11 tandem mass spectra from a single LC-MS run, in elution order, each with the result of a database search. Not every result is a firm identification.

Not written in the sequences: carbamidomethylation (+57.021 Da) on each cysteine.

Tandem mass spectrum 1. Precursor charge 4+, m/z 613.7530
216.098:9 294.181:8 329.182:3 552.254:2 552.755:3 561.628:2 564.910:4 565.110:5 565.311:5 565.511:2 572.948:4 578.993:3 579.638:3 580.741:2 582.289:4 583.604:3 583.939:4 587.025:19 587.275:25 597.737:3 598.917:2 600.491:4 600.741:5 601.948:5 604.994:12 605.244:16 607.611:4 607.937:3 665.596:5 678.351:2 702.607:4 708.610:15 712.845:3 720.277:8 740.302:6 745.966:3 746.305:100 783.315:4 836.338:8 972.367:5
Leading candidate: unassigned

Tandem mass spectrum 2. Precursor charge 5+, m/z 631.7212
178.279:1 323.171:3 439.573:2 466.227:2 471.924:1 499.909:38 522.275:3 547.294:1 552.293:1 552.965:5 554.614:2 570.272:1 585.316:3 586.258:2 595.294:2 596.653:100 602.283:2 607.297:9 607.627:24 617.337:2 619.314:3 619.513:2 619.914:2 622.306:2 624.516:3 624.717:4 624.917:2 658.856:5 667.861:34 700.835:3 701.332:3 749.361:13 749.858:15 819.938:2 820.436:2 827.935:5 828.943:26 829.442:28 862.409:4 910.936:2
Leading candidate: GRRPTTPAPTPTTPPQPPDPSKPPPGPM[Oxidation]Q[Deamidated]H, probability 0.20 or GRRPTTPAPTPTTPPQ[Deamidated]PPDPSKPPP[Oxidation]GPMQH, probability 0.15 or GRRPTTPAPTPTTPPQ[Deamidated]PPDPSKPPPGPM[Oxidation]QH, probability 0.15
These differ only in where the modification sits.
Peaks accounted for, assuming the first:
* 595.294 = y11++
* 701.332 = y13++
* 749.858 = y14++
* 862.409 = y16++
* 910.936 = y17++
* 607.627 = y17+++
* 617.337 = b12++
* 667.861 = b13++
* 828.943 = b16++
* 552.965 = b16+++
* 585.316 = b17+++
* 820.436 = b8-NH3
* 658.856 = b13-H2O++
* 819.938 = b16-H2O++
* 323.171 = int. PPQ
* 829.442 = b16++ isotope

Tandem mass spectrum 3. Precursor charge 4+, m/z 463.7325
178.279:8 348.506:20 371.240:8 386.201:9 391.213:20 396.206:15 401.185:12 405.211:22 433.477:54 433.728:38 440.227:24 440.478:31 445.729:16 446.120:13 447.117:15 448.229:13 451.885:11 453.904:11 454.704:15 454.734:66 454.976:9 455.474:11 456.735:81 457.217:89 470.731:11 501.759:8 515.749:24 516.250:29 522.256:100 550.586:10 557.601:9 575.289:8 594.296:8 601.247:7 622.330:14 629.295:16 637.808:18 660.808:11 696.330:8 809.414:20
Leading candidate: AGSHIQ[Deamidated]TLMGSQSLQHR, probability 0.40
Peaks accounted for:
* 456.735 = y8++
* 522.256 = y9++
* 348.506 = y9+++
* 386.201 = y10+++
* 575.289 = y15+++
* 594.296 = y16+++
* 696.330 = b7
* 809.414 = b8
* 405.211 = b8++
* 470.731 = b9++
* 448.229 = b5-H2O
* 396.206 = b8-H2O++

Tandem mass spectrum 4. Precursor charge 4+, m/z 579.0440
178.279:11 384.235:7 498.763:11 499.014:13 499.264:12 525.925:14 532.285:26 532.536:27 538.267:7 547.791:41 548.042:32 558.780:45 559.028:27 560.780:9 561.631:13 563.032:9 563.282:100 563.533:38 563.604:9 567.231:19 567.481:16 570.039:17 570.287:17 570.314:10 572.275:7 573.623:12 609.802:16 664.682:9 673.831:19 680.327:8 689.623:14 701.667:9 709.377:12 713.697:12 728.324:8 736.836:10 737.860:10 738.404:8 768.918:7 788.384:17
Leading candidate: RVQWPATQQGM[Dioxidation]LVERPCPK, probability 0.35
Peaks accounted for:
* 609.802 = y10++
* 673.831 = y11++
* 737.860 = y12++
* 788.384 = y13++
* 525.925 = y13+++
* 384.235 = b3
* 570.314 = b4
* 738.404 = b6

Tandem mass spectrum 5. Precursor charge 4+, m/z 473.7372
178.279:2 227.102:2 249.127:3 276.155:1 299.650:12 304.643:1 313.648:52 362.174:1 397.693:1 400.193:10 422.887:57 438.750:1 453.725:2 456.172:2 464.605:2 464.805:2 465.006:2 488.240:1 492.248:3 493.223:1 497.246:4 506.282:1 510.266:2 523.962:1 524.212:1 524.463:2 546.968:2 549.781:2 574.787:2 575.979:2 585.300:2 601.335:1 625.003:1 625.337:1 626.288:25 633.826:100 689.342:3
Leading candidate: ARGDPEPAIHW[Dioxidation]ISPEGK, probability 0.35
Peaks accounted for:
* 549.781 = y9++
* 585.300 = y10++
* 633.826 = y11++
* 422.887 = y11+++
* 400.193 = b4
* 497.246 = b5
* 249.127 = b5++
* 626.288 = b6
* 313.648 = b6++
* 362.174 = b7++
* 397.693 = b8++
* 488.240 = b13+++
* 689.342 = y12-H2O++
* 304.643 = b6-H2O++
* 227.102 = int. PE

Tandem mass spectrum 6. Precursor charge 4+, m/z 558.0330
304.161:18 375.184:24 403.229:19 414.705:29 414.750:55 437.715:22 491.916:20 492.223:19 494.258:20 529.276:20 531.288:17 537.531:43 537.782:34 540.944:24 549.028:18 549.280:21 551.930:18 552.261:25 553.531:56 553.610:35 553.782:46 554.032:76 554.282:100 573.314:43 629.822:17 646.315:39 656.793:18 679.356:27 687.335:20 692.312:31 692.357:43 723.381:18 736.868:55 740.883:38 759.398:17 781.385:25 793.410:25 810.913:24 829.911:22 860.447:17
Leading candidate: no peptide assigned

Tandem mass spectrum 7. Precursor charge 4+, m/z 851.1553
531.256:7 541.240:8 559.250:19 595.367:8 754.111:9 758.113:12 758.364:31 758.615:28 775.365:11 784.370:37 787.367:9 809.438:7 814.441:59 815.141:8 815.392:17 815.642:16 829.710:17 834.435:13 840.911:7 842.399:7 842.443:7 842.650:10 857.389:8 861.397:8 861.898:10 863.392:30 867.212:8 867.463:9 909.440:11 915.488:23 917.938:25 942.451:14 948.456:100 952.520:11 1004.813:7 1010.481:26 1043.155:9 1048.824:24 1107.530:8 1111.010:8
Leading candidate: GSLDWPEEERGSGLAHLPSSN[Deamidated]HETPEATLAGR, probability 0.85
Modified residues: deamidation on N21
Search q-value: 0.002
Taxon: Mus musculus
Peaks accounted for:
* 814.441 = y8
* 915.488 = y9
* 784.370 = y15++
* 840.911 = y16++
* 909.440 = y17++
* 948.456 = y27+++
* 1010.481 = y28+++
* 1048.824 = y29+++
* 815.141 = y30++++
* 559.250 = b5
* 861.397 = b16++
* 917.938 = b17++
* 1111.010 = b21++
* 829.710 = b23+++
* 863.392 = b24+++
* 775.365 = y15-H2O++
* 541.240 = b5-H2O
* 531.256 = a5
* 815.392 = y30++++ isotope
* 815.642 = y30++++ 2nd isotope
* 861.898 = b16++ isotope

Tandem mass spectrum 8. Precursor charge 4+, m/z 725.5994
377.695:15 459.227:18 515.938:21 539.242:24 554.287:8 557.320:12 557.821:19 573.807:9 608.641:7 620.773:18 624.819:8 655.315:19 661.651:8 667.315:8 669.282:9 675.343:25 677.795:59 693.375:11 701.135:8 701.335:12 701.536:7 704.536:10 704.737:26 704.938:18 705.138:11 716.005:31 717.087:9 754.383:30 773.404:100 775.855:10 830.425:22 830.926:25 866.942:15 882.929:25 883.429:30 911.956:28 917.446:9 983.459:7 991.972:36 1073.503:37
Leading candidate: ARPSDQVYCYNPVTDSW[Dioxidation]STVRPLR, probability 0.35
Peaks accounted for:
* 624.819 = y10++
* 675.343 = y11++
* 773.404 = y13++
* 515.938 = y13+++
* 830.425 = y14++
* 911.956 = y15++
* 991.972 = y16++
* 661.651 = y16+++
* 1073.503 = y17++
* 716.005 = y17+++
* 655.315 = b6
* 754.383 = b7
* 377.695 = b7++
* 917.446 = b8
* 459.227 = b8++
* 539.242 = b9++
* 620.773 = b10++
* 677.795 = b11++
* 775.855 = b13++
* 983.459 = y16-NH3++
* 669.282 = b11-NH3++
* 830.926 = y14++ isotope

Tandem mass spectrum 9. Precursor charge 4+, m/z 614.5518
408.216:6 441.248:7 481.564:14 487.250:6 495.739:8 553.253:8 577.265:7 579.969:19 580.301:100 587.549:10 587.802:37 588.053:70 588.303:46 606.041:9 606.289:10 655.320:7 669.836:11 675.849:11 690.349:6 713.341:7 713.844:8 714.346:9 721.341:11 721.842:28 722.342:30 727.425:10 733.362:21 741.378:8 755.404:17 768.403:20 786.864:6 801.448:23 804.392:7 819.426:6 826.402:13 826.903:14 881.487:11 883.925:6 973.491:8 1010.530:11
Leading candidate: KETAM[Oxidation]INWDQPAEAIHNW[Oxidation]IR, probability 0.25 or KETAM[Oxidation]INWDQPAEAIH[Oxidation]NWIR, probability 0.10
These differ only in where the modification sits.
Peaks accounted for, assuming the first:
* 741.378 = y5
* 408.216 = y10+++
* 675.849 = y11++
* 733.362 = y12++
* 826.402 = y13++
* 577.265 = b5
* 690.349 = b6
* 804.392 = b7
* 495.739 = b8++
* 553.253 = b9++
* 826.903 = y13++ isotope

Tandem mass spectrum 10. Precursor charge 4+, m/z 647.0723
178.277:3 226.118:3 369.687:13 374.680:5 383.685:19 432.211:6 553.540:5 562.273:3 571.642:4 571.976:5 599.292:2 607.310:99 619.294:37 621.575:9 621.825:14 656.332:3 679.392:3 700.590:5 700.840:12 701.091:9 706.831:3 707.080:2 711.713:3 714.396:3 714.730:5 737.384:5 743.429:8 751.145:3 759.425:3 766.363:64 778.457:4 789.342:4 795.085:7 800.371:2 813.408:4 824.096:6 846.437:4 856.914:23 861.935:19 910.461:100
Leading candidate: RGSGFGGFPPP[Oxidation]FLLDSCPSPAHIR, probability 0.20 or RGSGFGGFPPPFLLDSCPSPAH[Oxidation]IR, probability 0.05 or RGSGFGGFPPPFLLDSCP[Oxidation]SPAHIR, probability 0.05 or RGSGFGGFPPPFLLDSCPSP[Oxidation]AHIR, probability 0.05
These differ only in where the modification sits.
Peaks accounted for, assuming the first:
* 813.408 = y14++
* 861.935 = y15++
* 910.461 = y16++
* 607.310 = y16+++
* 656.332 = y17+++
* 562.273 = b6
* 619.294 = b7
* 766.363 = b8
* 383.685 = b8++
* 432.211 = b9++
* 759.425 = y7-H2O
* 374.680 = b8-H2O++

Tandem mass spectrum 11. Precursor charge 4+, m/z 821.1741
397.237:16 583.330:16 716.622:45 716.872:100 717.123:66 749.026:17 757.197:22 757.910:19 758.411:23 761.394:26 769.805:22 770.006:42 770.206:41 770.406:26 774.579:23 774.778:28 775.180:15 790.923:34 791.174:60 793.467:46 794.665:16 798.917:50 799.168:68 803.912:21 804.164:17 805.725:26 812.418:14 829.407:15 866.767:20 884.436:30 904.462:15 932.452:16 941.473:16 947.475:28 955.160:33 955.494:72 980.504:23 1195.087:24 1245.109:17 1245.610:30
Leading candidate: TEIVQLLLQHMAHPDAATTN[Ammonia-loss]GYTPLHISAR, probability 0.35
Peaks accounted for:
* 583.330 = y5
* 793.467 = y7
* 397.237 = y7++
* 884.436 = y17++
* 866.767 = y24+++
* 904.462 = y25+++
* 757.910 = b13++
* 1245.109 = b23++
* 758.411 = b13++ isotope
* 1245.610 = b23++ isotope

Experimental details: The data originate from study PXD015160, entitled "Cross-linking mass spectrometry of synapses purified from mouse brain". The sample was obtained from Mus musculus. Proteins were cut into peptides with trypsin. Fragmentation: CID; instrument: LTQ Orbitrap.